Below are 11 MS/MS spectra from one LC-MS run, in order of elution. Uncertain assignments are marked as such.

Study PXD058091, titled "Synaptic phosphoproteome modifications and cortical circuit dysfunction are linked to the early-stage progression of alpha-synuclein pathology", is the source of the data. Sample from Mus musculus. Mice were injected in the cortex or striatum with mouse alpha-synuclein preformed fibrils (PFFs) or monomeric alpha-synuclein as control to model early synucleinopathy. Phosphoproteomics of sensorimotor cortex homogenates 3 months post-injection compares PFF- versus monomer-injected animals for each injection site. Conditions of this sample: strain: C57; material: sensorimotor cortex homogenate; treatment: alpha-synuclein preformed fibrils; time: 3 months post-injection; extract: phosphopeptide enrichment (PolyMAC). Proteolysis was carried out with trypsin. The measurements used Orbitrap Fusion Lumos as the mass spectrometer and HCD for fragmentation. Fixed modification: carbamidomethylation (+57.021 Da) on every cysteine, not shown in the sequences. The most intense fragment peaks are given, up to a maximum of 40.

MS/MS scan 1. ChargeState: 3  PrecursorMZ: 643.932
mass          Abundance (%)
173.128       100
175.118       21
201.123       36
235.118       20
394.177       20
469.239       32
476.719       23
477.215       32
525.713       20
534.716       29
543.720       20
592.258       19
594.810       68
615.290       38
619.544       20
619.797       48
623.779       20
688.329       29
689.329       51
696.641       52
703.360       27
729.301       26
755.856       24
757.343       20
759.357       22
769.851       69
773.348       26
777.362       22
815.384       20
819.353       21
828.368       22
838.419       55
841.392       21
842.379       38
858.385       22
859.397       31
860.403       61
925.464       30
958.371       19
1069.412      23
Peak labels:
394.177	y3 +CSK
838.419	y7
925.464	y8 +S
Hits: {"GTEDGSGS[+79.9663]PHSPPHLCSK": 0.40, "GT[+79.9663]EDGSGSPHSPPHLCSK": 0.05, "GTEDGS[+79.9663]GSPHSPPHLCSK": 0.05}
Precursor neutral mass: 1928.774 Da

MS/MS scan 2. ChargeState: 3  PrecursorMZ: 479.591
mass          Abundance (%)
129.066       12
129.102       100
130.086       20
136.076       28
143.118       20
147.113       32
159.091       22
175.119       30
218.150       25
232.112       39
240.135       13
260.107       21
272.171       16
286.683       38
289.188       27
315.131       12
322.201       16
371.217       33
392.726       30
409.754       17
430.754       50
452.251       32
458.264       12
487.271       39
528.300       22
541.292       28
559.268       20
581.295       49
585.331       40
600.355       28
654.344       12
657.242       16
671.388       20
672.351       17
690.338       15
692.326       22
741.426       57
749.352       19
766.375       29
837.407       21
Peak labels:
147.113	y1 +K
218.150	y2 +A
289.188	y3 +A
452.251	y4 +Y
581.295	y5 +E
766.375	y7 +GQ
837.407	y8 +A
260.107	b2 +CV
487.271	b4 +KV
600.355	b5 +L
671.388	b6 +A
129.102	y1-H2O
130.086	y1-NH3
692.326	y6-NH3
749.352	y7-NH3
232.112	a2
129.066	int AG
315.131	int GQE
136.076	immonium Y
Hits: {"CVKVLAGQEYAAK": 0.99}
Theoretical neutral mass: 1435.7493 Da | Bond coverage: 9 of 12 | Protein's organism: Mus musculus | Precursor neutral mass: 1435.751 Da | Order not shown by the fragments: C1-V2, K3-V4, G7-Q8

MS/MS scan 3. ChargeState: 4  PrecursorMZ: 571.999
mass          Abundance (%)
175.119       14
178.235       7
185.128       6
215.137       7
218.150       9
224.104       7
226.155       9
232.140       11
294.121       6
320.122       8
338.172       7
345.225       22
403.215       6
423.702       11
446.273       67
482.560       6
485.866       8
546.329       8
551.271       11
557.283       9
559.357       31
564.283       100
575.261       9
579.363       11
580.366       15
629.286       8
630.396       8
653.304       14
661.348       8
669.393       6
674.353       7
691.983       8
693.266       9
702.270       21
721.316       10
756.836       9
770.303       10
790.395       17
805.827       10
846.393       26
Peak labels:
175.119	y1 +R
232.140	y2 +G
345.225	y3 +L
446.273	y4 +T
559.357	y5 +L
630.396	y6 +A
575.261	b12-H3PO4 2+
702.270	b14-H3PO4 2+
Hits: {"DAS[+79.9663]PGRGSHSQSSS[+79.9663]PGALTLGR": 0.35, "DAS[+79.9663]PGRGSHSQSS[+79.9663]SPGALTLGR": 0.10, "DASPGRGSHS[+79.9663]QSSS[+79.9663]PGALTLGR": 0.10, "DASPGRGS[+79.9663]HSQSSS[+79.9663]PGALTLGR": 0.10}
Precursor neutral mass: 2283.967 Da

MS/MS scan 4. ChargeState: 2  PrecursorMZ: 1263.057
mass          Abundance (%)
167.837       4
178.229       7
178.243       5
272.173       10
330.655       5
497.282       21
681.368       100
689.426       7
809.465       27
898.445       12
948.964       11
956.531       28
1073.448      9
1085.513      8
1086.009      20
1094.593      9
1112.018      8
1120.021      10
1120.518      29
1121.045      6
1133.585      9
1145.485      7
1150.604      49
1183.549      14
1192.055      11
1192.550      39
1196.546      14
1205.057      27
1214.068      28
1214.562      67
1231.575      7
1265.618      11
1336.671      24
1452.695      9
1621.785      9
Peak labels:
272.173	y2 +PR
497.282	y4 +PQ
681.368	y6 +PS
809.465	y7 +K
956.531	y8 +F
1150.604	y10 +GH
1265.618	y11 +D
1336.671	y12 +A
1621.785	y15 +GLD
898.445	y17 2+ +SS
948.964	y18 2+ +T
1085.513	y21 2+ +SGE
1133.585	y10-NH3
1120.021	y22-H3PO4 2+
1214.068	prec-H3PO4 2+
1086.009	y21 2+ isotope
1214.562	prec-H3PO4 2+ isotope
Hits: {"STS[+79.9663]SGETSSGLDADGHFKPSPQPR": 0.80, "STSS[+79.9663]GETSSGLDADGHFKPSPQPR": 0.10, "S[+79.9663]TSSGETSSGLDADGHFKPSPQPR": 0.05}
Protein's organism: Mus musculus | Precursor neutral mass: 2524.099 Da

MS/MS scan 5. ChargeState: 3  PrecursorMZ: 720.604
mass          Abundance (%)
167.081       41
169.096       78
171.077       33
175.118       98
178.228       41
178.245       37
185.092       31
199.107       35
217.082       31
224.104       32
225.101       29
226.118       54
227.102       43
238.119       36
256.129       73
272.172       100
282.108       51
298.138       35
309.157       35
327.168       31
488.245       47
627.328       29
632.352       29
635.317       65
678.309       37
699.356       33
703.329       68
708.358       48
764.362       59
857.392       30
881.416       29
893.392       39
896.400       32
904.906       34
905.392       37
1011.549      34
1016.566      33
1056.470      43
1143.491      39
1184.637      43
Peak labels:
175.118	y1 +R
272.172	y2 +P
488.245	y4 +SE
635.317	y5 +F
764.362	y6 +E
893.392	y7 +E
1056.470	y8 +Y
1143.491	y9 +S
217.082	b2 +ES
309.157	y5-H2O 2+
Hits: {"ESYS[+79.9663]DSMHSYEEFSEPR": 0.55, "ESYSDS[+79.9663]MHSYEEFSEPR": 0.25, "ESY[+79.9663]SDSMHSYEEFSEPR": 0.10}
Protein's organism: Mus musculus | Precursor neutral mass: 2158.790 Da

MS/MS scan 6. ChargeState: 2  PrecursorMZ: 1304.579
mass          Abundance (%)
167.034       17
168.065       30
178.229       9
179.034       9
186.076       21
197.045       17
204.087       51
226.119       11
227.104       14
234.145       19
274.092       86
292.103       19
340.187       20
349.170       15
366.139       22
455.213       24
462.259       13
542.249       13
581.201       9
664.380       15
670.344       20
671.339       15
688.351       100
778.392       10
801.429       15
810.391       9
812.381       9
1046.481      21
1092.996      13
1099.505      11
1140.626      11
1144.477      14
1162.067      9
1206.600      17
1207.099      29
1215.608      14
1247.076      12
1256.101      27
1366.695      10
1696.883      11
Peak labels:
234.145	y2 +SK
349.170	y3 +D
462.259	y4 +L
688.351	y6 +PE
801.429	y7 +L
1140.626	y10 +PEL
1366.695	y12 +PE
670.344	y6-H2O
1092.996	y19-NH3 2+
1144.477	b10-H3PO4
340.187	int PEL
455.213	int PELD
542.249	int PELDS
Hits: {"T[+79.9663]PQPCSRPAS[+79.9663]PEPELLPELDSK": 0.70, "T[+79.9663]PQPCS[+79.9663]RPASPEPELLPELDSK": 0.10, "TPQPCS[+79.9663]RPAS[+79.9663]PEPELLPELDSK": 0.05}
Protein's organism: Mus musculus | Precursor neutral mass: 2607.143 Da

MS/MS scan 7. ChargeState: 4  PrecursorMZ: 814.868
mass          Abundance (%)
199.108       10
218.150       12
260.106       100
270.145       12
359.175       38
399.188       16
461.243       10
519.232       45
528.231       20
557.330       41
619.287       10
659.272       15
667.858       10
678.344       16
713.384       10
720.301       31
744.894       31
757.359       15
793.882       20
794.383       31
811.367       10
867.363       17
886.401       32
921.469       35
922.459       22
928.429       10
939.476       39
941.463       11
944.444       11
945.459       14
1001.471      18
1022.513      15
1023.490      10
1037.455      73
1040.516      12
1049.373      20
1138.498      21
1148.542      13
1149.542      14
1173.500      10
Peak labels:
793.882	y15 2+
720.301	b6
867.363	b7 +F
1037.455	b29 3+
667.858	y13-H3PO4 2+
744.894	y15-H3PO4 2+
794.383	y15 2+ isotope
Hits: {"REDGFDFSNEADSSIPGS[+79.9663]PIQHGSTDLGIK": 0.30, "REDGFDFSNEADSSIPGSPIQHGS[+79.9663]TDLGIK": 0.20, "REDGFDFSNEADSSIPGSPIQHGST[+79.9663]DLGIK": 0.10}
Precursor neutral mass: 3255.443 Da

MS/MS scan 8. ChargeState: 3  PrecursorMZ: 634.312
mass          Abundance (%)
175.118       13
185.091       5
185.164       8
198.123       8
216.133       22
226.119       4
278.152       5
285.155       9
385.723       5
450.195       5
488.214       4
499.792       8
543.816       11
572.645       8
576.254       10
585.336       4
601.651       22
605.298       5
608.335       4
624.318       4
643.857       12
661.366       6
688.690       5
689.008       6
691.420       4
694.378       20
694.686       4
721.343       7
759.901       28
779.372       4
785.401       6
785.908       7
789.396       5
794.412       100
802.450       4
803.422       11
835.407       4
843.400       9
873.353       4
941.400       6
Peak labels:
175.118	y1 +R
543.816	y9 2+
608.335	y10 2+ +E
643.857	y11 2+ +A
694.378	y12 2+ +T
759.901	y13 2+ +M
843.400	y14 2+ +S[+79.9663]
605.298	y15 3+ +K
216.133	b2 +SK
585.336	y5-NH3
794.412	y14-H3PO4 2+
198.123	b2-H2O
285.155	b3-H3PO4
601.651	prec-H3PO4 3+
Hits: {"SKS[+79.9663]MTAELEELASIRR": 0.90}
Theoretical neutral mass: 1899.9125 Da | Bond coverage: 8 of 15 | Protein's organism: Mus musculus | Precursor neutral mass: 1899.914 Da | Order not shown by the fragments: L8-R15

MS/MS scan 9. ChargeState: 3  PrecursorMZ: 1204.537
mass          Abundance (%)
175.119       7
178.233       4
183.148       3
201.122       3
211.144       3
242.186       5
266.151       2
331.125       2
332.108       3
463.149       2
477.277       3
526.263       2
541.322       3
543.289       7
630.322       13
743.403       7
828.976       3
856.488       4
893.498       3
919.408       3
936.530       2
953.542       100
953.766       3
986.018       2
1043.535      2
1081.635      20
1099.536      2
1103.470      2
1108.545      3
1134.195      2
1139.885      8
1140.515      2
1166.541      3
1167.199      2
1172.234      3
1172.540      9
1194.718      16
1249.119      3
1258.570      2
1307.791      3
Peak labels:
175.119	y1 +R
543.289	y5
630.322	y6 +S
743.403	y7 +I
856.488	y8 +L
953.542	y9 +P
477.277	y9 2+
1081.635	y10 +K
541.322	y10 2+
1194.718	y11 +L
1307.791	y12 +I
986.018	y19 2+
201.122	b2 +IS
526.263	y5-NH3
1249.119	y24-H3PO4 2+
919.408	b8-H3PO4
183.148	int PL-CO
211.144	int PL
242.186	int LK
331.125	int SEN
332.108	int DES
Hits: {"ISENYS[+79.9663]DKS[+79.9663]DVENADESSSSILKPLISPAAER": 0.25, "ISENYS[+79.9663]DKSDVENADESS[+79.9663]SSILKPLISPAAER": 0.10, "ISENYS[+79.9663]DKSDVENADES[+79.9663]SSSILKPLISPAAER": 0.10, "IS[+79.9663]ENYSDKS[+79.9663]DVENADESSSSILKPLISPAAER": 0.10}
Precursor neutral mass: 3610.589 Da

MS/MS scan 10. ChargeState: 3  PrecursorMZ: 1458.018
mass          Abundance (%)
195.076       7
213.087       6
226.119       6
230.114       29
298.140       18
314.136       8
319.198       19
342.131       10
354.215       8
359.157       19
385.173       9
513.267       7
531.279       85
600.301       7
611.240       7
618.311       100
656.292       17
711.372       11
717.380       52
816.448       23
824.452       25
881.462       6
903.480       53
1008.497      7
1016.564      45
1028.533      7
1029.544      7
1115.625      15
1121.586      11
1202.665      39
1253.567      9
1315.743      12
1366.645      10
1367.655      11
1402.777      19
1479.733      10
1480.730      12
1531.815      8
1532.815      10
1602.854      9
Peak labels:
319.198	y3 +TAK
531.279	y5 +PD
618.311	y6 +S
717.380	y7 +V
816.448	y8 +V
903.480	y9 +S
1016.564	y10 +L
1115.625	y11 +V
1202.665	y12 +S
1315.743	y13 +L
1402.777	y14 +S
1531.815	y15 +E
1602.854	y16 +A
230.114	b2 +TQ
359.157	b3 +E
656.292	b6 +PAE
1253.567	b11
1366.645	b12 +L
1479.733	b13 +L
513.267	y5-H2O
600.301	y6-H2O
213.087	b2-NH3
342.131	b3-NH3
226.119	int PQ
298.140	int EPA
314.136	int PDT
354.215	int PQK
385.173	int PDTA
711.372	int PQKDEL
1367.655	b12 isotope
1480.730	b13 isotope
1532.815	y15 isotope
Hits: {"TQEPAEPQKDELLGFTDQSFS[+79.9663]PEDAESLSVLSVVSPDTAK": 0.70, "TQEPAEPQKDELLGFTDQS[+79.9663]FSPEDAESLSVLSVVSPDTAK": 0.10, "TQEPAEPQKDELLGFT[+79.9663]DQSFSPEDAESLSVLSVVSPDTAK": 0.05}
Protein's organism: Mus musculus | Precursor neutral mass: 4371.032 Da

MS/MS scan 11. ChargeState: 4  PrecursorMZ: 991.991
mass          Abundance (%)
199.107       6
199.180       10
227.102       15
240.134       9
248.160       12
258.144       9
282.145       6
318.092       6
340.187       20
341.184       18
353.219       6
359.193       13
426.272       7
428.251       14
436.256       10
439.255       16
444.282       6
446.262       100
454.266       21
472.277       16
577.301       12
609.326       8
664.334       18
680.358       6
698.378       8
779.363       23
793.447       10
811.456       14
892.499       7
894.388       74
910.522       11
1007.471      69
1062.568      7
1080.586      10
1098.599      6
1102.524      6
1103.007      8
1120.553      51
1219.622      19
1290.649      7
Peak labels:
248.160	y2 +TK
446.262	y4 +PT
577.301	y5 +M
664.334	y6 +S
779.363	y7 +D
894.388	y8 +D
1007.471	y9 +I
1120.553	y10 +L
1219.622	y11 +V
1290.649	y12 +A
258.144	b3 +LGS
472.277	b5 +LT
698.378	b7 +PE
811.456	b8 +I
910.522	b9 +V
1098.599	b11 +ST
428.251	y4-H2O
240.134	b3-H2O
353.219	b4-H2O
454.266	b5-H2O
680.358	b7-H2O
793.447	b8-H2O
1080.586	b11-H2O
444.282	a5
199.107	int TP
227.102	int PE
318.092	int DDS
340.187	int PEI
359.193	int GSLT
439.255	int PEIV
Hits: {"LGSLTPEIVSTPSS[+79.9663]PEEEDKSILNAAVLIDDSMPTTK": 0.55, "LGSLTPEIVSTPS[+79.9663]SPEEEDKSILNAAVLIDDSMPTTK": 0.15, "LGSLTPEIVSTPSSPEEEDKS[+79.9663]ILNAAVLIDDSMPTTK": 0.10, "LGSLTPEIVST[+79.9663]PSSPEEEDKSILNAAVLIDDSMPTTK": 0.05}
Protein's organism: Mus musculus | Precursor neutral mass: 3963.935 Da